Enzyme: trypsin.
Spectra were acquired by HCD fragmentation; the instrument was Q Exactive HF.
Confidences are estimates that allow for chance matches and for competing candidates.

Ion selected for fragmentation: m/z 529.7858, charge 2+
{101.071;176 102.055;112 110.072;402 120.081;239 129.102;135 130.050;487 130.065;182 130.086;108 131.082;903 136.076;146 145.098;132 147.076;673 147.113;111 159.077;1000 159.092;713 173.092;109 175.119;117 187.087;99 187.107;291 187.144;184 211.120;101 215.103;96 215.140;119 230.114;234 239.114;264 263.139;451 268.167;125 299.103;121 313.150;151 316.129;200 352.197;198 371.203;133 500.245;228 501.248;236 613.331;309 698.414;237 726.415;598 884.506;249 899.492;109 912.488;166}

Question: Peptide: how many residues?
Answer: A total of 8 residues.

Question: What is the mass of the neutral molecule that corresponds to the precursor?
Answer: In daltons, 1057.557, from (m/z − 1.00728) × 2.

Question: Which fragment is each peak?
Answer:
- 147.076: y1 +Q
- 371.203: b3 +RVD
- 500.245: b4 +E
- 613.331: b5 +I
- 726.415: b6 +L
- 912.488: b7 +W
- 130.050: y1-NH3
- 316.129: y2-NH3
- 698.414: a6
- 101.071: immonium Q
- 102.055: immonium E
- 159.092: immonium W

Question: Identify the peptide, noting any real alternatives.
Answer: RVDEILWQ - very strong, 99%

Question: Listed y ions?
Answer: y1.

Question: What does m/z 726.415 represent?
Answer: The ion b6 gives the peak at m/z 726.415; it corresponds to the first 6 residues (RVDEIL), charge 1+.